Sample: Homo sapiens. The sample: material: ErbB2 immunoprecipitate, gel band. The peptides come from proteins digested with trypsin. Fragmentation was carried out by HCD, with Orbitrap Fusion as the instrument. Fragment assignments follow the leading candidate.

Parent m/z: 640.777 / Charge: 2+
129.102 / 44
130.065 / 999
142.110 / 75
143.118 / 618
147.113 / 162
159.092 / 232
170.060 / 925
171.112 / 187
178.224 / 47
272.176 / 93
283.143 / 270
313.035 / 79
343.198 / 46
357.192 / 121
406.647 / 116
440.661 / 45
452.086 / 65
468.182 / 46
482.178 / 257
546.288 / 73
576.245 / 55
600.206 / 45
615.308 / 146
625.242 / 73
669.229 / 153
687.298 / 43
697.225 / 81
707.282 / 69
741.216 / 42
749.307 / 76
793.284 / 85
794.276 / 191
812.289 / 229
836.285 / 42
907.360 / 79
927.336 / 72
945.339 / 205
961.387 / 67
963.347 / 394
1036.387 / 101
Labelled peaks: 143.118 a2 | 159.092 imm(W) | 171.112 b2 | 147.113 y1 | 357.192 b3 | 793.284 y7-H2O | 546.288 y5 | 343.198 y3-NH3 | 129.102 y1-H2O
Rank 1: GIWIPDGENVK + an iron(III) ion in place of three protons (+52.911 Da) (site open) (uncertain, 40%) or another sequence or form (uncertain, 60%)
Measured neutral mass: 1279.539 Da